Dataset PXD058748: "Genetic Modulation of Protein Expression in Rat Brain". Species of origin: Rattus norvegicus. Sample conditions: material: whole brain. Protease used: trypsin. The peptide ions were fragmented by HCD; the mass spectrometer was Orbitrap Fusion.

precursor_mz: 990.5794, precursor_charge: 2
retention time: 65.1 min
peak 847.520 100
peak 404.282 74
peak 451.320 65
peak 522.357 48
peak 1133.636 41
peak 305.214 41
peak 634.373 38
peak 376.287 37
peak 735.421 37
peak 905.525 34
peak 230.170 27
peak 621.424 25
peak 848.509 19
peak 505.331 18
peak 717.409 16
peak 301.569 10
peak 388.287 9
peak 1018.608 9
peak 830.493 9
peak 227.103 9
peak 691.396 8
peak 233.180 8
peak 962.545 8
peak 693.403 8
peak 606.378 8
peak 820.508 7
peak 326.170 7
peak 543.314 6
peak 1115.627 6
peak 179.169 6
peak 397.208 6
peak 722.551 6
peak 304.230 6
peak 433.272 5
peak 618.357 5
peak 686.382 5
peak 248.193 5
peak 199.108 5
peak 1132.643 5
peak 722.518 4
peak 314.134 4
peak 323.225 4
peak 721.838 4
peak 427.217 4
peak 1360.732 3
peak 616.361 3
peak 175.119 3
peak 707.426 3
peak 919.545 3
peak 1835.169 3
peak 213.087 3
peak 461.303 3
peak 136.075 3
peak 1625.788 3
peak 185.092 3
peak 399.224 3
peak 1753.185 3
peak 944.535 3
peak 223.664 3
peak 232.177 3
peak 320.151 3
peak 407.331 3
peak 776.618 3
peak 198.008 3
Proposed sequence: [TMTpro]-VTETLGLDPEVAK[TMTpro] - 0.99
PTMs: a TMTpro tag on the N-terminus and a TMTpro tag on K13 | Formula: C76[13C]14H152N16[15N]4O28 | Calculated mass: 1979.1436 Da | Error: +0.3 ppm | Intensity explained: 79% | Order taken from the database: P9-E10
Peak annotations: {"internal-DP-CO": 185.092, "internal-PE-CO": 199.108, "internal-DP": 213.087, "internal-PE": 227.103, "tag ion": 305.214, "internal-LDP": 326.170, "a1": 376.287, "internal-PEVA": 397.208, "internal-LGLD": 399.224, "b1": 404.282, "y1": 451.320, "b2": 505.331, "y2": 522.357, "a3": 606.378, "b3-H2O": 616.361, "y3": 621.424, "b3": 634.373, "a4": 707.426, "b4-H2O": 717.409, "b4": 735.421, "a5": 820.508, "b5-H2O": 830.493, "y5": 847.520, "b5": 848.509, "b6": 905.525, "y6-H2O": 944.535, "y6": 962.545, "b7": 1018.608, "b8-H2O": 1115.627, "y8": 1132.643, "b8": 1133.636}